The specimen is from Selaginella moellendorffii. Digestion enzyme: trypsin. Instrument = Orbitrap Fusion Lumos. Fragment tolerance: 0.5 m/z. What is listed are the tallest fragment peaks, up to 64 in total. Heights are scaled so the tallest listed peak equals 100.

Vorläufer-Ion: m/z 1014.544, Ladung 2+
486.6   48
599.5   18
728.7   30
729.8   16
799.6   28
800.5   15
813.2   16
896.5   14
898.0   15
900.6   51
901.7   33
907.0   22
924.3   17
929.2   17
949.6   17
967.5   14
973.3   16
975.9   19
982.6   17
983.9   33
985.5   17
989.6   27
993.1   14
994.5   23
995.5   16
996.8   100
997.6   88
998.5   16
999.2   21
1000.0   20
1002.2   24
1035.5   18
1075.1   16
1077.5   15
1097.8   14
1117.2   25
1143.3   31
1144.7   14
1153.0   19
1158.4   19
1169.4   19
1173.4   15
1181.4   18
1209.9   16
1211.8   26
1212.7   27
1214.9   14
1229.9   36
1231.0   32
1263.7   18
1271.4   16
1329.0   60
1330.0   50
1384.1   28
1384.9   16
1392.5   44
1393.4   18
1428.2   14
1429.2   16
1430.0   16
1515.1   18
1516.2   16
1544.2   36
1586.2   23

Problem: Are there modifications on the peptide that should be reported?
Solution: Negative.

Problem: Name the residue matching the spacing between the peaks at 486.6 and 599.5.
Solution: The gap amounts to 112.9; the matching residue is leucine or isoleucine (L/I) at residue mass 113.1.

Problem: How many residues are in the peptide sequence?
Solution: Number of residues: 19.

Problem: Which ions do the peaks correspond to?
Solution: 486.6 -> y4, 599.5 -> y5, 728.7 -> y6, 729.8 -> y6 iso1, 799.6 -> y7 or b8, 896.5 -> b9-H2O, 900.6 -> y8, 901.7 -> y8 iso1, 1097.8 -> y10-NH3, 1211.8 -> b12-H2O or y11-H2O, 1229.9 -> y11, 1231.0 -> y11 iso1, 1329.0 -> y12, 1330.0 -> y12 iso1, 1428.2 -> y13, 1515.1 -> y14, 1516.2 -> y14 iso1, 1586.2 -> y15

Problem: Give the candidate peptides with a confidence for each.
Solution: EEALASVVDTLTAELPLEK, 99%

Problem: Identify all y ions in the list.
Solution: y4, y5, y6, y8, y11, y12, y13, y14 and y15.

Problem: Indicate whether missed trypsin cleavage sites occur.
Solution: No.

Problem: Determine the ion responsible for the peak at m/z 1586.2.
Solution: The peak at m/z 1586.2 is the ion y15, which here means the last 15 residues (ASVVDTLTAELPLEK), charge 1+.